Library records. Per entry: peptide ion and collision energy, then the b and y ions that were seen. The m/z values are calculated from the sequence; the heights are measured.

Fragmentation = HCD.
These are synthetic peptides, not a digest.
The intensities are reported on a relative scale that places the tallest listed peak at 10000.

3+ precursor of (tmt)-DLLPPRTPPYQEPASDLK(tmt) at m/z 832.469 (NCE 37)
[
345.197 | 6001 <b_1>
376.276 | 3601 <y_1>
458.281 | 7202 <b_2>
461.290 | 1899 <b_6++>
489.360 | 7300 <y_2>
511.813 | 700 <b_7++>
571.365 | 10000 <b_3>
604.387 | 900 <y_3>
608.866 | 300 <b_9++>
668.418 | 500 <b_4>
690.398 | 900 <b_10++>
691.419 | 1600 <y_4>
737.393 | 1400 <y_11++>
754.427 | 1500 <b_11++>
762.456 | 800 <y_5>
818.948 | 2000 <b_12++>
859.509 | 5200 <y_6>
865.967 | 500 <y_13++>
867.475 | 500 <b_13++>
902.993 | 800 <b_14++>
914.494 | 400 <y_14++>
963.020 | 4500 <y_15++>
988.551 | 800 <y_7>
1004.023 | 1899 <b_16++>
1019.562 | 900 <y_16++>
1060.565 | 400 <b_17++>
1076.104 | 1100 <y_17++>
1473.779 | 500 <y_11>
]

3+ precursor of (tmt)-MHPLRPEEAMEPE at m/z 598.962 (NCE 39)
[
148.060 | 700 <y_1>
245.113 | 10000 <y_2>
361.211 | 1700 <b_1>
432.757 | 500 <b_5++>
498.270 | 1500 <b_2>
545.805 | 600 <b_7++>
610.326 | 2600 <b_8++>
645.845 | 3899 <b_9++>
708.406 | 200 <b_4>
711.365 | 2600 <b_10++>
775.886 | 2200 <b_11++>
864.508 | 100 <b_5>
1219.646 | 100 <b_8>
1290.683 | 200 <b_9>
]

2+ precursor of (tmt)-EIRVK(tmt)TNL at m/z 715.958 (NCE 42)
[
359.213 | 7998 <b_1>
472.297 | 2500 <b_2>
480.314 | 3250 <y_6++>
536.856 | 10000 <y_7++>
542.866 | 1250 <b_5++>
628.398 | 5249 <b_3>
650.411 | 4250 <b_7++>
704.450 | 3000 <y_4>
727.466 | 2000 <b_4>
803.519 | 3250 <y_5>
959.620 | 1250 <y_6>
1072.704 | 3000 <y_7>
]

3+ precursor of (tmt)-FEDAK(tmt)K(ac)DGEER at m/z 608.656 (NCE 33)
[
175.119 | 4099 <y_1>
304.162 | 8799 <y_2>
377.239 | 600 <b_1>
490.226 | 8901 <y_4>
506.281 | 1100 <b_2>
525.305 | 1899 <b_5++>
566.812 | 300 <y_7++>
602.330 | 10000 <y_8++>
605.253 | 600 <y_5>
610.358 | 2000 <b_6++>
621.308 | 7300 <b_3>
659.844 | 700 <y_9++>
667.871 | 9800 <b_7++>
696.382 | 800 <b_8++>
724.365 | 400 <y_10++>
760.904 | 5400 <b_9++>
775.358 | 300 <y_6>
825.425 | 3301 <b_10++>
]

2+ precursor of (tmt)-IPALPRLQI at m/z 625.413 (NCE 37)
[
260.160 | 200 <y_2>
343.254 | 7998 <b_1>
439.295 | 900 <b_6++>
440.307 | 100 <b_2>
454.290 | 200 <y_8++>
495.837 | 100 <b_7++>
511.344 | 700 <b_3>
559.866 | 300 <b_8++>
624.428 | 2000 <b_4>
626.398 | 900 <y_5>
739.482 | 200 <y_6>
810.520 | 300 <y_7>
907.572 | 10000 <y_8>
]

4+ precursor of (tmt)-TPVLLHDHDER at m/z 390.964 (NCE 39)
[
175.119 | 1300 <y_1>
278.627 | 100 <y_4++>
304.162 | 5098 <y_2>
331.218 | 10000 <b_1>
336.141 | 200 <y_5++>
404.670 | 1400 <y_6++>
419.188 | 400 <y_3>
428.271 | 100 <b_2>
461.212 | 300 <y_7++>
527.339 | 1200 <b_3>
556.247 | 1600 <y_4>
640.423 | 100 <b_4>
671.274 | 1200 <y_5>
808.333 | 300 <y_6>
]

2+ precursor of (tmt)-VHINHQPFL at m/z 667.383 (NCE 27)
[
279.170 | 1100 <y_2>
329.239 | 400 <b_1>
376.223 | 7500 <y_3>
415.745 | 1600 <b_5++>
479.775 | 10000 <b_6++>
504.282 | 600 <y_4>
528.301 | 1000 <b_7++>
579.382 | 700 <b_3>
601.835 | 2600 <b_8++>
641.341 | 300 <y_5>
693.424 | 1100 <b_4>
755.383 | 200 <y_6>
830.483 | 2100 <b_5>
958.542 | 5601 <b_6>
1005.526 | 100 <y_8>
]